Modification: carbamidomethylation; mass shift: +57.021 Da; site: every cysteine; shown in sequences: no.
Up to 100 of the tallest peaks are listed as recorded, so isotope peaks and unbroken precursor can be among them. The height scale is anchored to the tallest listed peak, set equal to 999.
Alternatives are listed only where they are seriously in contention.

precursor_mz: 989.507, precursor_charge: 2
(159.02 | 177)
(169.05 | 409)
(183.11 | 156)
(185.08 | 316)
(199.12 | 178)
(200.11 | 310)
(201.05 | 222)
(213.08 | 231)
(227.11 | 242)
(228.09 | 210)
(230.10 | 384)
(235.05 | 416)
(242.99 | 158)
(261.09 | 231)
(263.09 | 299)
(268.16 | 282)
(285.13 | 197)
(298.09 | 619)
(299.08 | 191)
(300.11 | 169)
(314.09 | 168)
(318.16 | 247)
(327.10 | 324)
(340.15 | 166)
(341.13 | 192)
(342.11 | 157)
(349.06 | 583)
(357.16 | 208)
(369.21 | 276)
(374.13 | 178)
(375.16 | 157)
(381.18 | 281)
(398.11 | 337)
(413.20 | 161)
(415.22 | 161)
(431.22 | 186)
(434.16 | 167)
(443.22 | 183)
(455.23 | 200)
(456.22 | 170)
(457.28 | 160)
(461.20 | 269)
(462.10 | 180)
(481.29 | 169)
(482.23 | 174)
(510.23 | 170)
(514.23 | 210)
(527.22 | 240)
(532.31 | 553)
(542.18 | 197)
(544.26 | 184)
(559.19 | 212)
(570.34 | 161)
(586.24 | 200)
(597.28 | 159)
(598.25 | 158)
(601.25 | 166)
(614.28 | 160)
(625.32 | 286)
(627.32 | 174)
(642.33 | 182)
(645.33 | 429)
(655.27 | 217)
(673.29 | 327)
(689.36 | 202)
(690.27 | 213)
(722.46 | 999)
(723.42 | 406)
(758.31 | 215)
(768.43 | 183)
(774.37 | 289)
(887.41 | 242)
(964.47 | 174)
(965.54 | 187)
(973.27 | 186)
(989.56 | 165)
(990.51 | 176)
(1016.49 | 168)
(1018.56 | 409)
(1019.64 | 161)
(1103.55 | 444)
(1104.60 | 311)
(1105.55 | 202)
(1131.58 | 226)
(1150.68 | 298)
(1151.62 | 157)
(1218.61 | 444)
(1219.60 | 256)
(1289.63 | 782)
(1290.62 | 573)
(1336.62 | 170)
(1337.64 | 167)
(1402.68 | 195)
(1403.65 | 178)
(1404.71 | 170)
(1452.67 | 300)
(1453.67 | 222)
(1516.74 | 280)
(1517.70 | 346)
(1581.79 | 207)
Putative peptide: SM[+15.9949]NINLWSEITELLYK[+8.0142]
How sure: confident
Other contenders: n/a
Modifications: oxidation on M2 and a heavy SILAC label on K16 | Formula: C83[13C]6H140N18[15N]2O28S | Intensity explained: 26% | Backbone bonds with an ion: 13 of 15 | Protein's organism: Homo sapiens | Order not shown by the fragments: S1-M2, Y15-K16
Fragment annotation: 318.16 y2+, 431.22 y3+, 544.26 y4+, 673.29 y5+, 774.37 y6+, 887.41 y7+, 1016.49 y8+, 1103.55 y9+, 1289.63 y10+, 645.33 y10++, 1402.68 y11+, 1516.74 y12+, 235.05 b2+, 349.06 b3+, 689.36 b6+, 413.20 y3-H2O+, 559.19 b5-NH3+, 434.16 a4+, 159.02 imm W, 1104.60 y9+ isotope, 1290.62 y10+ isotope, 1403.65 y11+ isotope

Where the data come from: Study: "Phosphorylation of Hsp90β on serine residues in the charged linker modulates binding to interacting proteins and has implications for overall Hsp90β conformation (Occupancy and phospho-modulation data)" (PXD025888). Sample origin: Homo sapiens. Spectrometer: Orbitrap Fusion. Low-resolution MS/MS; allow 0.5 m/z on fragment masses.